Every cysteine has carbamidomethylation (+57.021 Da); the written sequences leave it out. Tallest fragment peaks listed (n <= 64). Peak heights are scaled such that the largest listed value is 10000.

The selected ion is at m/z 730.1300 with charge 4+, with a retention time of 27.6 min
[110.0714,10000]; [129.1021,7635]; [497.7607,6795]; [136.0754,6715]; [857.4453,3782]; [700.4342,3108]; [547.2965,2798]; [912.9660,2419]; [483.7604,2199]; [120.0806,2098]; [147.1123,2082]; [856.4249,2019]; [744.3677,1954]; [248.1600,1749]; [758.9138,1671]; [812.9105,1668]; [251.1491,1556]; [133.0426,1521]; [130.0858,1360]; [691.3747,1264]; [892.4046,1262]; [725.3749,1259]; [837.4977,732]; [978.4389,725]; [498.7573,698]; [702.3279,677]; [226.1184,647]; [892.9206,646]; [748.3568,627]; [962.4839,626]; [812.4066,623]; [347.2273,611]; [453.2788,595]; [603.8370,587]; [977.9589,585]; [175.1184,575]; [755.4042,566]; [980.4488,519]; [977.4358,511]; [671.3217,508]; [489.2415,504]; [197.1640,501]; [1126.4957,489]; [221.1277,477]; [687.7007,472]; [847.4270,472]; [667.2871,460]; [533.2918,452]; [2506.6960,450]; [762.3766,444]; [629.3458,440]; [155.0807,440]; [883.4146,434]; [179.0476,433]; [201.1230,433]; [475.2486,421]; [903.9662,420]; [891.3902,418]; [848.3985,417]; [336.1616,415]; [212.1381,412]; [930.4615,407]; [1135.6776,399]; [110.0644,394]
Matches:
  KLQCVDLHVISN[Deamidated]DVCAQVHPQKVTK | very likely
Mods: deamidation on N12; Elemental formula: C125H209N37O39S2; Monoisotopic mass: 2916.4950 Da; Matched intensity: 68%; Bond coverage: 16 of 24; Measured neutral mass: 2916.491 Da
Annotated peaks: 110.0714 [imm. H], 129.1021 [y1-H2O], 130.0858 [y1-NH3], 133.0426 [imm. C(cam)], 147.1123 [y1], 201.1230 [internal IS], 226.1184 [internal PQ], 248.1600 [y2], 251.1491 [internal LH], 347.2273 [y3], 453.2788 [internal PQKV], 489.2415 [b8-NH3++], 497.7607 [b8++], 547.2965 [b9++], 603.8370 [b10++], 629.3458 [b5], 687.7007 [y18+++], 700.4342 [y6], 725.3749 [y19+++], 744.3677 [b6], 755.4042 [y13++], 762.3766 [b13++], 812.9105 [y14++], 837.4977 [y7], 847.4270 [y15-H2O++], 856.4249 [y15++], 857.4453 [b7], 883.4146 [b15-NH3++], 903.9662 [y16-H2O++], 912.9660 [y16++], 930.4615 [y24+++], 962.4839 [y17++], 1135.6776 [y10]

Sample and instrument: Species of origin: Homo sapiens. The sample: material: urine; clinical group: healthy; extract: protein fraction (ultrafiltration retentate, digested); fraction: fraction 7-9; method: LC-MS/MS, Q Exactive. Method used for fragmentation: HCD.